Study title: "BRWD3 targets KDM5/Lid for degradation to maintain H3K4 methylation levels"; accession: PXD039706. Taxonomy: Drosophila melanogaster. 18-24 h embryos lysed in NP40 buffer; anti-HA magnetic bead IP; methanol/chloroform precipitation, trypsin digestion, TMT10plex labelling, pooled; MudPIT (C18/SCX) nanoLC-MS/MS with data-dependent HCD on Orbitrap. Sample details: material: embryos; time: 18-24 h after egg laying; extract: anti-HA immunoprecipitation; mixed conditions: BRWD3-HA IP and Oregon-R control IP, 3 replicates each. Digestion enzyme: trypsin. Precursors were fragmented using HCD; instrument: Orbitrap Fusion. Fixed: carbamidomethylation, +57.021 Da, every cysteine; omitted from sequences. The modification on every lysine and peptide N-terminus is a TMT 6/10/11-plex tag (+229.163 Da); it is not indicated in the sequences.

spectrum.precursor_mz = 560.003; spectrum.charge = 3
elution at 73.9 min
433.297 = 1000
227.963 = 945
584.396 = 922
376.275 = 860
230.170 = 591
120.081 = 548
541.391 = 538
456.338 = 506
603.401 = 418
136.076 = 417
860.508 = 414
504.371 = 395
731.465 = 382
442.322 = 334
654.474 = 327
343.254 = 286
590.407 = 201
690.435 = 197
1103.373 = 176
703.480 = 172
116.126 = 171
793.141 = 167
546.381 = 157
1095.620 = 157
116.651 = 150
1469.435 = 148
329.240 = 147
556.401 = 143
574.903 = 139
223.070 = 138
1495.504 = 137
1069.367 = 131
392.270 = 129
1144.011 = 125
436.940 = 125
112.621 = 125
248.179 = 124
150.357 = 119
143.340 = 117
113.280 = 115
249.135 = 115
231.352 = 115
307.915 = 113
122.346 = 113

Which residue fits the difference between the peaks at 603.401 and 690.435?
Measured gap 87.034 versus residue mass 87.032: a match to serine (S).

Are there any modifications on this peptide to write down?
No.

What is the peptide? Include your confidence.
ILQFEQSGLGK
Certainty: 99%

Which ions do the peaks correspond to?
imm. F: 120.081
whole tag: 230.170
b1+: 343.254
y1+: 376.275
y2+: 433.297
b2+: 456.338
y3+: 546.381
a3+: 556.401
b3+: 584.396
y4+: 603.401
y5+: 690.435
b4+: 731.465
b5+: 860.508